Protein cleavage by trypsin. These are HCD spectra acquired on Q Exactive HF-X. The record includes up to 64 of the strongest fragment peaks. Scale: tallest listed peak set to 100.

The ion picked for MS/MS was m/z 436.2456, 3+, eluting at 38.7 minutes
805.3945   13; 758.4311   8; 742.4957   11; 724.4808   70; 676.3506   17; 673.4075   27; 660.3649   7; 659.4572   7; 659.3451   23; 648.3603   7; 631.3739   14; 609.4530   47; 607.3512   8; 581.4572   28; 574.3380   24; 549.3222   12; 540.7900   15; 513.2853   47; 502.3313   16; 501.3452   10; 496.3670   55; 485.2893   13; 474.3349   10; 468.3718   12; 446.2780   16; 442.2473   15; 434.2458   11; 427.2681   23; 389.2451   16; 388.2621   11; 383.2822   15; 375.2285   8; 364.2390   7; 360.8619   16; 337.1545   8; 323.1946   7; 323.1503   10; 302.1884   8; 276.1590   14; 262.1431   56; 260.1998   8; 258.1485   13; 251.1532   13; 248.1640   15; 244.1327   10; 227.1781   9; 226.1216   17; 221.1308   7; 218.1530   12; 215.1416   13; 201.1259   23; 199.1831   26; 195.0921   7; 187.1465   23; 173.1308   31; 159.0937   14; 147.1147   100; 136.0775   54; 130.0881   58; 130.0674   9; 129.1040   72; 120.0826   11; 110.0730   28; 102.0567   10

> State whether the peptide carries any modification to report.
None.

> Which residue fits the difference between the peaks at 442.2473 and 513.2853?
Observed 71.0380, residue mass 71.0371, matched to alanine (A).

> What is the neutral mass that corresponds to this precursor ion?
1305.715 Da, the result of (m/z minus 1.00728) times 3.

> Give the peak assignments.
y1	147.1147
y2	276.1590
y3	389.2451
y4	502.3313
y5	631.3739
b4	442.2473
b5	513.2853
b6	676.3506
b7	805.3945
y1-H2O	129.1040
y1-NH3	130.0881
y2-H2O	258.1485
y2-NH3++	130.0674
b2-NH3++	120.0826
a5	485.2893
immonium E	102.0567
immonium Y	136.0775

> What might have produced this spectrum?
- VRDAAYEIIEK, probability 99%
Likely also present: RLIIIDK (2+, m/z 435.80): y2 262.1431, y3 375.2285, b3 383.2822, b4 496.3670, b5 609.4530, b6 724.4808